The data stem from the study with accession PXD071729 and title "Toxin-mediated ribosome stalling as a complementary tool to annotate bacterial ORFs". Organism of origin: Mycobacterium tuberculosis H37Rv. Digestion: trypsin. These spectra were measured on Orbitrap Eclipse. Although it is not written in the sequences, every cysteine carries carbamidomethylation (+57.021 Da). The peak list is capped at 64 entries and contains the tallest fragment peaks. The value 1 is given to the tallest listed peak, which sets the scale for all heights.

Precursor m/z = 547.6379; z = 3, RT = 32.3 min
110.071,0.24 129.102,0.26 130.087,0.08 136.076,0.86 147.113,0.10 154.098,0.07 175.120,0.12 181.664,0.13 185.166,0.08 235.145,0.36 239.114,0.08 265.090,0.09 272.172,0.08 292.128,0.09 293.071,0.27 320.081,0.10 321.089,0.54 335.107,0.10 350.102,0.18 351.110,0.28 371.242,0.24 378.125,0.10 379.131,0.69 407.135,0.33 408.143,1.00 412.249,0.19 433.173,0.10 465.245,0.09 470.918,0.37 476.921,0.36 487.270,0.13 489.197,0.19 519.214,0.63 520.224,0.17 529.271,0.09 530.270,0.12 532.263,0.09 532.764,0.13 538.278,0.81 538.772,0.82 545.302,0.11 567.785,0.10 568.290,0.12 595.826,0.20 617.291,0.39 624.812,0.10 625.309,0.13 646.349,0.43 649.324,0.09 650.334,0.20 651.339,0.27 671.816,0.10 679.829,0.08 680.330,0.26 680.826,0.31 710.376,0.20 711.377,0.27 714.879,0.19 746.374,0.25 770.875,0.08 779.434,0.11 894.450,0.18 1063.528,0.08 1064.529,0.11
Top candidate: VLHTTHEPLQRPGR, highly likely, 90%
Modifications: none
Chemical formula: C71H117N25O20
Theoretical neutral mass: 1639.8907 Da
Precursor error: +0.7 ppm
Share of listed intensity explained: 13%
Bonds covered: 6 of 13
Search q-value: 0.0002
Source protein: Probable chromosome partitioning protein ParA (parA, Q1LVD4)
Location: 70-83
Organism: Mycobacterium tuberculosis
Assigned peaks:
  110.071 imm. H
  175.120 y1
  185.166 a2
  412.249 y7^2
  476.921 y12^3
  545.302 y9^2
  595.826 y10^2
  646.349 y11^2
  714.879 y12^2